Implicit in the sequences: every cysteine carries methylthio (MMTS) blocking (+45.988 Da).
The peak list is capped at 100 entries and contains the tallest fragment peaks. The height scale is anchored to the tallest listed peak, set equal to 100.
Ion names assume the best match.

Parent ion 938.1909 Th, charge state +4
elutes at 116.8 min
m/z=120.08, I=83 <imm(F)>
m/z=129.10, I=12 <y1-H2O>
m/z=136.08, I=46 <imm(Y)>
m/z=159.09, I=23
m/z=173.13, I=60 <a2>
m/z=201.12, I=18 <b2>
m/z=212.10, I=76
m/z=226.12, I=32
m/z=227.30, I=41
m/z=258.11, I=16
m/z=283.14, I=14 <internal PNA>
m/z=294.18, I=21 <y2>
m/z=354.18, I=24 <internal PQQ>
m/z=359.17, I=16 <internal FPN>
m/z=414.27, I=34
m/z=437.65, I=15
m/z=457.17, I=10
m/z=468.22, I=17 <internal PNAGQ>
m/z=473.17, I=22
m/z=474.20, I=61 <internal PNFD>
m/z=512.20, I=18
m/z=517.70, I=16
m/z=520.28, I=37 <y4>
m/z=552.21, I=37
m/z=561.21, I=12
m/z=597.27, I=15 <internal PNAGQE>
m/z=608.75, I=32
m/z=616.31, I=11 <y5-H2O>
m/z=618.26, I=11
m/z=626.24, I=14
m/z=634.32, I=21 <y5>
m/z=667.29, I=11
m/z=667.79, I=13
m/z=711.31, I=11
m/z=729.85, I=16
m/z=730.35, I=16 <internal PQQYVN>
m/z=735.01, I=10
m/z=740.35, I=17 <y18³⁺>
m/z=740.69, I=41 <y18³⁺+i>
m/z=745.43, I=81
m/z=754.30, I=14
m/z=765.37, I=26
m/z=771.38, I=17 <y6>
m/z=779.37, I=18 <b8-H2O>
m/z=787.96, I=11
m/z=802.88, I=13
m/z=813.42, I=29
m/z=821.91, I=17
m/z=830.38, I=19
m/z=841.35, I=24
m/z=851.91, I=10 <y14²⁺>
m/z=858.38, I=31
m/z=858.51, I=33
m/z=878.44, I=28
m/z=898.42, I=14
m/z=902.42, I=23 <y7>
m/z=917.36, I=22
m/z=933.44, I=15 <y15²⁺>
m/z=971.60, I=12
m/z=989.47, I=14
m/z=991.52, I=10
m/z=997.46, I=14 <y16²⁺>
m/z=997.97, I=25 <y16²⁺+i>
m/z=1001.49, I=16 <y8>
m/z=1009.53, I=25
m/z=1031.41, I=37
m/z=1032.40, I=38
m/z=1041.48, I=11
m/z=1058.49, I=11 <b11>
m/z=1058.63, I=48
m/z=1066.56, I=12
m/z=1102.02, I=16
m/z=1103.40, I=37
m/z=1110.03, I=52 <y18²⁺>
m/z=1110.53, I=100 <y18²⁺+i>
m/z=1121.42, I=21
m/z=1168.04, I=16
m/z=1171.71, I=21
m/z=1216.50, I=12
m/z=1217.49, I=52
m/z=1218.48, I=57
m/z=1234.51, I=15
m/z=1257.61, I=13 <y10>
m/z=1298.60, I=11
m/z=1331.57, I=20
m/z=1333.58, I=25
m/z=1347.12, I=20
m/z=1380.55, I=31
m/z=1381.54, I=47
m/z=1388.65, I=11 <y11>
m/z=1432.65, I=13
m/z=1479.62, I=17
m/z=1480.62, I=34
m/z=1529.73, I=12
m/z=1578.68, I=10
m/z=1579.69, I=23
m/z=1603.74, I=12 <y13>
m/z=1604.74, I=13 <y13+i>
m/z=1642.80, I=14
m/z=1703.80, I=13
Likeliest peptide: SIPNAGQEGGFPNFDPQQYVNTMQQVMHNPEFK
Reliability: 0.90
Modified residues: none
Molecular formula: C165H241N45O52S2
Theoretical neutral mass: 3748.7039 Da
Mass error: +8.2 ppm
Matched intensity: 36%
Bonds covered: 15 of 32
Residues the ladder does not order: S1-I2, P3-F11, P12-D15, P16-Q17, N21-T22, P30-E31, F32-K33

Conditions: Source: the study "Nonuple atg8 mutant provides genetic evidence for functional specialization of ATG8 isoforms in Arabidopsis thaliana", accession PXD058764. The sample was sourced from Arabidopsis thaliana. Sample conditions: strain: Col-0; material: seedlings, 7-day-old; extract: streptavidin pull-down of biotinylated proteins, on-bead trypsin digest. Proteins were proteolysed with trypsin. The peptide ions were fragmented by HCD; the mass spectrometer was Orbitrap Exploris 480.